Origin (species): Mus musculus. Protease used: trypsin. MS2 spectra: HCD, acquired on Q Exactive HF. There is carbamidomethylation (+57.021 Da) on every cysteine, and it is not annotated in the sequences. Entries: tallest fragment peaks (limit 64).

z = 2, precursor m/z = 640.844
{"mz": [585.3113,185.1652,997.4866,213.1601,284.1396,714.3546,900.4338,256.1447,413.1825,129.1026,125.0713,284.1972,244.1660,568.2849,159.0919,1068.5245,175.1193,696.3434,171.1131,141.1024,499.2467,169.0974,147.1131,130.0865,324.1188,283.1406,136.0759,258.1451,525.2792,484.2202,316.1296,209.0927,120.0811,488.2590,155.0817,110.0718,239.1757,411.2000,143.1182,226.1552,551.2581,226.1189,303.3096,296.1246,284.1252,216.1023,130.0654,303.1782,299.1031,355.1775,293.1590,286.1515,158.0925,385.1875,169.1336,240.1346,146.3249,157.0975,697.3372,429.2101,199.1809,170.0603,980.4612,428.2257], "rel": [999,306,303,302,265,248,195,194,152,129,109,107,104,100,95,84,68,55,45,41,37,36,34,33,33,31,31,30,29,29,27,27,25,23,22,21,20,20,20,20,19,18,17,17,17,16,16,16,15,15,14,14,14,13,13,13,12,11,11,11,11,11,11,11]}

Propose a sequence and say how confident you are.
VLAPWEPGQQR
Certainty: 99%

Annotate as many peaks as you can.
141.1024 = AP-28 internal, 155.0817 = PG internal, 158.0925 = y1-17, 159.0919 = Imm-W, 169.0974 = AP internal, 175.1193 = y1, 185.1652 = a2, 213.1601 = b2, 256.1447 = PW-28 internal, 283.1406 = PGQ internal, 284.1252 = EPG internal, 284.1396 = PW internal, 284.1972 = b3, 286.1515 = y2-17, 293.1590 = y5^2, 303.1782 = y2, 316.1296 = WE internal, 355.1775 = APW internal, 411.2000 = PGQQ internal, 413.1825 = PWE internal, 484.2202 = APWE internal, 488.2590 = y4, 499.2467 = y8^2, 568.2849 = y5-17, 585.3113 = y5, 696.3434 = y6-18, 714.3546 = y6, 900.4338 = y7, 980.4612 = y8-17, 997.4866 = y8, 1068.5245 = y9